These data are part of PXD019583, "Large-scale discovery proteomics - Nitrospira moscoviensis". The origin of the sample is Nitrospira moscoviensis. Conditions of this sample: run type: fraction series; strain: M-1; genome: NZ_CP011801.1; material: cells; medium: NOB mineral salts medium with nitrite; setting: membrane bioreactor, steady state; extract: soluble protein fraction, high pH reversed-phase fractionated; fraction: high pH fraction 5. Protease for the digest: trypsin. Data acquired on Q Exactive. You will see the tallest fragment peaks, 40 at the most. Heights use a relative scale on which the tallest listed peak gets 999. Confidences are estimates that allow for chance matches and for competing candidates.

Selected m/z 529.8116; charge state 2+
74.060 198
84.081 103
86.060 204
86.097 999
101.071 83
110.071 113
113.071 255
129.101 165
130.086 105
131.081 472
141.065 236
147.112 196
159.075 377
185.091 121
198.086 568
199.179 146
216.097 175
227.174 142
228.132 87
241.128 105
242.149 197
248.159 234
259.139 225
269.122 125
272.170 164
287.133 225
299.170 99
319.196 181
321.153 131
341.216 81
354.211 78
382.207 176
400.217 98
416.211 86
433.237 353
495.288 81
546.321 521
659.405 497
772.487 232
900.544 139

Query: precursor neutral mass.
1057.609 Da [(m/z − 1.00728) × 2].

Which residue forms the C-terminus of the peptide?
Lysine [K].

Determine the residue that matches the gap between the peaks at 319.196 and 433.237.
The difference is 114.041, which corresponds to asparagine (N), residue mass 114.043.

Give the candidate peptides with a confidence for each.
{"GTGALLLNATK": "99%"}

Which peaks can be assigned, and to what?
86.10	imm(L/I)
198.09	b3-H2O
546.32	y5
659.41	y6
131.08	a2
159.08	b2
433.24	y4
141.07	b2-H2O
248.16	y2
772.49	y7
287.13	b4
259.14	a4
74.06	imm(T)
242.15	internal GAL
147.11	y1
319.20	y3
382.21	b5-H2O
216.10	b3
129.10	y1-H2O
199.18	internal LL-CO
227.17	internal LL
900.54	y9
269.12	b4-H2O
130.09	y1-NH3
84.08	imm(K-NH3)
299.17	internal LNA
400.22	b5
228.13	internal LN
416.21	y4-NH3
341.22	internal LLN
495.29	b6-H2O

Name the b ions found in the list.
b2, b3, b4 and b5.

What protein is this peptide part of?
DUF1015 domain-containing protein (NITMOv2_3738, A0A0K2GH05), residues 394 to 404.

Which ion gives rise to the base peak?
Peak m/z 86.097 -> imm(L/I): the immonium ion of leucine or isoleucine.

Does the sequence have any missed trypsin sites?
No.